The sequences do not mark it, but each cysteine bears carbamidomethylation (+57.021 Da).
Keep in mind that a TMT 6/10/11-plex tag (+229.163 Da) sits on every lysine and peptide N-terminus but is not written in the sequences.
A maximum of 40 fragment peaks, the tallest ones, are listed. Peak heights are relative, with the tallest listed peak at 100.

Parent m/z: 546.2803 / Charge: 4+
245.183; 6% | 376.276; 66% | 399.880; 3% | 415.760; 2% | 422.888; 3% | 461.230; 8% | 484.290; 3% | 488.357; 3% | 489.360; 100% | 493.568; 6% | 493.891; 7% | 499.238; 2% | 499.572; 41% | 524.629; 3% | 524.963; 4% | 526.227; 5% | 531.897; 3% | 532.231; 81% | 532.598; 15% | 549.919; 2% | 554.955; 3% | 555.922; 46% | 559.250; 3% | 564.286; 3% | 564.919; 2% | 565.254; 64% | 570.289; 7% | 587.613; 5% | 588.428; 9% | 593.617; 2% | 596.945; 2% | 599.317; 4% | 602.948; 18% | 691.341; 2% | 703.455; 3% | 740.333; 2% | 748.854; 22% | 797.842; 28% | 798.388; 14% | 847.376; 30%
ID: KQDHDDS(ph)DDVLK (confidence 99%)
Modifications: phosphorylation on S7; Molecular formula: C81[13C]12H152N20[15N]3O34P; Calculated monoisotopic mass: 2181.0923 Da; Share of listed intensity explained: 73%; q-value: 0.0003; From protein: Pre-mRNA-processing ATP-dependent RNA helicase PRP5, putative (PF3D7_0508700, Q8I416); Location: 30-41; Neutral mass: 2181.092 Da
Peak annotations: 245.183 = y2(2+), 376.276 = y1, 399.880 = b6(3+), 415.760 = b3(2+), 484.290 = b4(2+), 489.360 = y2, 493.891 = b8(3+), 532.231 = b9(3+), 565.254 = b10(3+), 588.428 = y3, 599.317 = b6(2+), 602.948 = b11(3+), 691.341 = b8-98(2+), 703.455 = y4, 740.333 = b8(2+), 748.854 = b9-98(2+), 797.842 = b9(2+), 798.388 = b10-98(2+), 847.376 = b10(2+)

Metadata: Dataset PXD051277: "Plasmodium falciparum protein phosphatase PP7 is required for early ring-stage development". The origin of the sample is Plasmodium falciparum 3D7. Recorded for this sample: strain: 3D7 DiCre PP7-HA:loxP; material: schizonts (saponin-lysed parasite pellet); medium: RPMI 1640 with Albumax II in human erythrocytes; extract: SMOAC phosphopeptide enrichment, basic reversed-phase fractionation; tmt channels: vehicle (DMSO) vs rapamycin-induced PP7 disruption, 5 each; fraction: fraction 4. Digestion protease: trypsin. Fragmentation was carried out by CID, with Orbitrap Eclipse as the instrument.